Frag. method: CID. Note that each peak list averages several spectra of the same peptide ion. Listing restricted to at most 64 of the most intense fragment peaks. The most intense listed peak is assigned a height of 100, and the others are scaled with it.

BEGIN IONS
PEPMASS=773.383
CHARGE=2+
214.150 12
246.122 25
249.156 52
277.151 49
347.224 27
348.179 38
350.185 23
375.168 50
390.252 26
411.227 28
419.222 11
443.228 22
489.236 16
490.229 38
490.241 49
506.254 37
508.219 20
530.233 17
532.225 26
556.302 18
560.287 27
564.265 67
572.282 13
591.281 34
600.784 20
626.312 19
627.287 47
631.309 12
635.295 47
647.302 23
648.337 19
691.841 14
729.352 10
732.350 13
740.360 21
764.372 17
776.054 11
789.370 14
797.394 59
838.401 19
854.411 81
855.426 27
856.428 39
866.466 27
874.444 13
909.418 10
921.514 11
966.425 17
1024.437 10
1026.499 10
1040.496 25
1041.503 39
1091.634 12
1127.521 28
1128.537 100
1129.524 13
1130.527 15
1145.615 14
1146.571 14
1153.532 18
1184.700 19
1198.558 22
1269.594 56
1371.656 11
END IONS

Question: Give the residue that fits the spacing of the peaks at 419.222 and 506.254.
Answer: With a residue mass of 87.032, serine (S) matches the gap of 87.032.

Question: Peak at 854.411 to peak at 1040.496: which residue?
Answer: Subtraction gives 186.085, which matches the residue mass of tryptophan (W) (186.079).

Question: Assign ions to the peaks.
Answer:
| m/z | ion |
|---|---|
| 249.156 | a2 |
| 277.151 | b2 |
| 419.222 | b4 |
| 490.229 | y3 |
| 506.254 | b5 |
| 564.265 | y9²⁺ |
| 627.287 | y4 |
| 635.295 | y11²⁺ |
| 691.841 | y12²⁺ |
| 764.372 | parent-H2O²⁺ |
| 797.394 | y6 |
| 854.411 | y7 |
| 855.426 | y7 M+1 |
| 1040.496 | y8 |
| 1127.521 | y9 |
| 1198.558 | y10 |
| 1269.594 | y11 |

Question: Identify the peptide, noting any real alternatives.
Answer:
  YLAASWGGLHWER 99%